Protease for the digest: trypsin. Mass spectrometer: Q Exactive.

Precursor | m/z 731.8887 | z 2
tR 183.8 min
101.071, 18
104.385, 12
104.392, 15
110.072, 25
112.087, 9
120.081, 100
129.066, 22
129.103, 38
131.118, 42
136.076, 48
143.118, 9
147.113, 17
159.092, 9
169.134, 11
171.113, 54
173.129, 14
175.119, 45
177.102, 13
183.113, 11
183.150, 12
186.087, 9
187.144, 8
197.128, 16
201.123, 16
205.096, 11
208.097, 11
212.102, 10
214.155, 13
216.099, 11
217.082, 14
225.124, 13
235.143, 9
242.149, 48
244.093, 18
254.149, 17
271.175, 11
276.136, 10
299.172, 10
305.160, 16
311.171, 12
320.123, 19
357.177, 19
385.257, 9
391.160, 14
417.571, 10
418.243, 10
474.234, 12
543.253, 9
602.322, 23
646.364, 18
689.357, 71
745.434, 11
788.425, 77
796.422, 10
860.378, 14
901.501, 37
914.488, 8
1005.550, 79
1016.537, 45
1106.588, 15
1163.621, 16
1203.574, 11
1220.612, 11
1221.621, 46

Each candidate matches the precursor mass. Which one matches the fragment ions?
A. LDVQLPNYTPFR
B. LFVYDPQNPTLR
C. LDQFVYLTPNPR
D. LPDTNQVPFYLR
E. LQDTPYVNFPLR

The peptide is LQDTPYVNFPLR (E).

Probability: 98%
Fragment assignments: 101.07 Q immonium; 112.09 R-NH3 immonium; 120.08 F immonium; 136.08 Y immonium; 175.12 y1; 214.16 a2; 225.12 b2-NH3; 242.15 b2; 271.18 y2-NH3; 357.18 b3; 385.26 y3; 474.23 int(PYVN); 646.36 y5; 745.43 y6; 1005.55 y8; 1106.59 y9; 1221.62 y10